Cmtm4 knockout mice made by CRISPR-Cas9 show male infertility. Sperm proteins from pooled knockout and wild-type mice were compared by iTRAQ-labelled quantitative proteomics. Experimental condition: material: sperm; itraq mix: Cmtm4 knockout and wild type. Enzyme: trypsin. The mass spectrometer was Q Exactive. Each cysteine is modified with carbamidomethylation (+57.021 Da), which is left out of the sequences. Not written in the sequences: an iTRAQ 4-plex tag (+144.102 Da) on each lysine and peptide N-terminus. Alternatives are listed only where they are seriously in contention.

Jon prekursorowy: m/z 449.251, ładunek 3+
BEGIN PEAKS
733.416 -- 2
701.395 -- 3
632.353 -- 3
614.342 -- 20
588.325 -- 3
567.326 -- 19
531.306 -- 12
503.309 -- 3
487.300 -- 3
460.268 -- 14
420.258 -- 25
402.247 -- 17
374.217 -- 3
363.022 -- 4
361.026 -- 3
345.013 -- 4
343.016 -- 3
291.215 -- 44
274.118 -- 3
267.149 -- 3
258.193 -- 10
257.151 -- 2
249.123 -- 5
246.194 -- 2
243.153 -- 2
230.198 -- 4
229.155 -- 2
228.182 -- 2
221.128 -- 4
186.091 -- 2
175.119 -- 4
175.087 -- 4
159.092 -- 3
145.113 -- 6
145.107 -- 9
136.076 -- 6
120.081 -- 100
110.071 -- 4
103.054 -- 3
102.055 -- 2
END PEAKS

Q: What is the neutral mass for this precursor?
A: 1344.731 Da = 3 × (m/z − 1.00728).

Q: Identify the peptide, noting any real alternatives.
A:
1. LWSTFFEK (confidence 99%)

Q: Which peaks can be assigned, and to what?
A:
  120.081 imm(F)
  291.215 y1
  420.258 y2
  614.342 b4-H2O
  567.326 y3
  402.247 y2-H2O
  531.306 b3
  258.193 b1
  249.123 internal TF
  221.128 internal TF-CO
  230.198 a1
  503.309 a3
  632.353 b4
  274.118 internal WS
  159.092 imm(W)
  102.055 imm(E)

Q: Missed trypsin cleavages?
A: There are none.